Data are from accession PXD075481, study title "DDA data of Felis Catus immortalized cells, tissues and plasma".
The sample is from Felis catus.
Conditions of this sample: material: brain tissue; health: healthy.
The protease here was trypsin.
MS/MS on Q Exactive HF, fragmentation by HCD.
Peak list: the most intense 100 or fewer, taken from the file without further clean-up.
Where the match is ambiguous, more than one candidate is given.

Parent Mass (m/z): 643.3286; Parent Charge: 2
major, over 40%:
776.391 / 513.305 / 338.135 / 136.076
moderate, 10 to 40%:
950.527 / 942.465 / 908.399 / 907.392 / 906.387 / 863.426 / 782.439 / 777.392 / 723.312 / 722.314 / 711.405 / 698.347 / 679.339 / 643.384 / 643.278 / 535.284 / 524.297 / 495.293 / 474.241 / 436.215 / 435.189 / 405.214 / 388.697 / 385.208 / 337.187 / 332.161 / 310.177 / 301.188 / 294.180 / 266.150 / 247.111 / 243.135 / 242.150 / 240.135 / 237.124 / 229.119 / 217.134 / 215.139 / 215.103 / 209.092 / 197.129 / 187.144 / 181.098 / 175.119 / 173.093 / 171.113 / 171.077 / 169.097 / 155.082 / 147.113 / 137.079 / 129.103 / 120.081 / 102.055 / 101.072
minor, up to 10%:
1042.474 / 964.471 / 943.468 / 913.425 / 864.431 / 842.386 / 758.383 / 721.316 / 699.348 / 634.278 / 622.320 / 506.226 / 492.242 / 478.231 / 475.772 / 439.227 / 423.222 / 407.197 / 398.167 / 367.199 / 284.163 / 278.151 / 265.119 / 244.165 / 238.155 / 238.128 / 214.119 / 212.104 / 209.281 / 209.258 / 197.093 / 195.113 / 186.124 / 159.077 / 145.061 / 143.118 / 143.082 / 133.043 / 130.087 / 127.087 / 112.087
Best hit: (pyro)-QPLTSPGSVSSSR
Conf.: confident, 99%
Modifications: cyclisation to pyroglutamate on the N-terminus
Molecular formula: C53H88N16O21
Monoisotopic mass: 1284.6310 Da
Share of listed intensity explained: 24%
Cleavages seen: 9 of 12
Taxon: Felis catus
Precursor neutral mass: 1284.643 Da
Order not shown by the fragments: Q1-P2
Labelled peaks:
  175.119 y1
  436.215 y4
  535.284 y5
  622.320 y6
  679.339 y7
  776.391 y8
  388.697 y8²⁺
  863.426 y9
  964.471 y10
  209.092 b2
  423.222 b4
  332.161 y3-NH3
  758.383 y8-H2O
  405.214 b4-H2O
  492.242 b5-H2O
  181.098 a2
  294.180 a3
  101.072 Imm-Q
  112.087 Imm-R-NH3
  777.392 y8 13C
  864.431 y9 13C